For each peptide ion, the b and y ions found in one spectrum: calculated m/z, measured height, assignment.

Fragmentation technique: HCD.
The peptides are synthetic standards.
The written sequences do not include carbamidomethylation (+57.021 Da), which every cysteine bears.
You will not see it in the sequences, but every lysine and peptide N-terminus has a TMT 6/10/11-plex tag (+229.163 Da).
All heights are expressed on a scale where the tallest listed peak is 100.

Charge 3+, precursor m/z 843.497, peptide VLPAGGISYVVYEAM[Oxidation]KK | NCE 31
```text
329.239; 55.37 b1
367.270; 3.08 y2(2+)
376.276; 26.15 y1
440.788; 3.08 y3(2+)
442.323; 87.70 b2
476.307; 13.84 y4(2+)
539.375; 1.54 b3
540.828; 4.61 y5(2+)
610.413; 7.69 b4
622.360; 15.38 y6(2+)
667.434; 4.61 b5
671.894; 12.30 y7(2+)
721.428; 4.61 y8(2+)
724.456; 13.84 b6
733.534; 7.69 y2
802.960; 3.08 y9(2+)
846.476; 10.77 y10(2+)
880.569; 6.15 y3
903.018; 7.69 y11(2+)
924.572; 9.23 b8
931.529; 3.08 y12(2+)
951.606; 12.30 y4
960.039; 7.69 y13(2+)
995.558; 4.61 y14(2+)
1044.084; 100.00 y15(2+)
1077.108; 9.23 b16(2+)
1080.649; 10.77 y5
1087.635; 9.23 b9
1100.626; 29.22 y16(2+)
1186.703; 66.16 b10
1243.712; 18.46 y6
1285.772; 10.77 b11
1342.781; 12.30 y7
1441.849; 3.08 y8
1577.878; 3.08 b13
```

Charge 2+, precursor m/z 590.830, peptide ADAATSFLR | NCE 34
```text
175.119; 100.00 y1
301.207; 28.56 b1
416.234; 85.69 b2
487.271; 14.28 b3
558.308; 28.56 b4
659.356; 28.56 b5
746.388; 57.13 b6
765.425; 71.44 y7
880.452; 14.28 y8
893.457; 42.85 b7
1006.541; 14.28 b8
```

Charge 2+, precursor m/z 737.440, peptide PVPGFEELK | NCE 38
```text
327.223; 6.00 b1
376.276; 27.00 y1
426.291; 91.99 b2
489.360; 18.99 y2
524.797; 5.00 y7(2+)
580.366; 4.00 b4
618.402; 13.00 y3
727.434; 3.00 b5
747.445; 8.00 y4
856.477; 6.00 b6
894.513; 7.00 y5
951.535; 7.00 y6
985.519; 10.00 b7
1048.588; 100.00 y7
1098.603; 4.00 b8
1147.656; 4.00 y8
```

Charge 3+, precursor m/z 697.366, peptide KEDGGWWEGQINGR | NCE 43
```text
175.119; 46.00 y1
232.140; 21.00 y2
294.218; 9.00 b1(2+)
346.183; 21.00 y3
358.739; 13.00 b2(2+)
416.252; 100.00 b3(2+)
444.763; 16.00 b4(2+)
459.267; 42.99 y4
473.274; 45.00 b5(2+)
566.314; 37.99 b6(2+)
587.326; 7.00 y5
587.428; 9.00 b1
644.347; 62.99 y6
659.353; 16.00 b7(2+)
716.471; 4.00 b2
723.875; 11.00 b8(2+)
752.385; 10.00 b9(2+)
773.390; 27.00 y7
816.415; 4.00 b10(2+)
831.498; 14.00 b3
888.519; 4.00 b4
945.541; 14.00 b5
958.489; 2.00 b13(2+)
959.469; 17.00 y8
1131.620; 6.00 b6
1145.549; 3.00 y9
1202.570; 3.00 y10
1259.592; 17.00 y11
1374.619; 2.00 y12
```

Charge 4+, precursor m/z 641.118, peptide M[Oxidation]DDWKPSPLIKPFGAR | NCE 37
```text
175.119; 26.98 y1
303.178; 1.59 y3
450.246; 1.59 y4
452.782; 6.35 y6(2+)
492.233; 3.17 b2
509.324; 6.35 y7(2+)
547.299; 28.56 y5
575.802; 15.87 b5(2+)
590.378; 7.93 y12(3+)
607.260; 14.28 b3
614.392; 36.50 y9(2+)
652.405; 100.00 y13(3+)
657.908; 7.93 y10(2+)
667.844; 3.17 b7(2+)
672.392; 9.52 b11(3+)
690.747; 23.80 y14(3+)
706.435; 58.74 y11(2+)
729.089; 14.28 y15(3+)
772.773; 1.59 b14(3+)
772.913; 1.59 b9(2+)
796.452; 4.76 b15(3+)
885.064; 3.17 y12(2+)
904.557; 7.93 y6
1017.641; 3.17 y7
1056.610; 1.59 b12(2+)
1093.130; 11.11 y15(2+)
1227.777; 6.35 y9
1314.810; 1.59 y10
1411.862; 7.93 y11
```

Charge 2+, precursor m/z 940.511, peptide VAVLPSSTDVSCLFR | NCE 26
```text
175.119; 7.00 y1
322.187; 1.00 y2
329.239; 34.01 b1
400.276; 25.00 b2
499.344; 58.98 b3
595.302; 1.00 y4
612.428; 100.00 b4
634.801; 2.00 y11(2+)
682.334; 3.00 y5
709.481; 2.00 b5
781.403; 29.00 y6
796.513; 2.00 b6
896.429; 2.00 y7
997.477; 2.00 y8
1084.509; 2.00 y9
1099.620; 16.00 b9
1171.541; 2.00 y10
1268.594; 64.99 y11
1285.720; 2.00 b11
1381.678; 21.00 y12
1480.746; 9.00 y13
1551.784; 14.00 y14
1705.903; 2.00 b14
```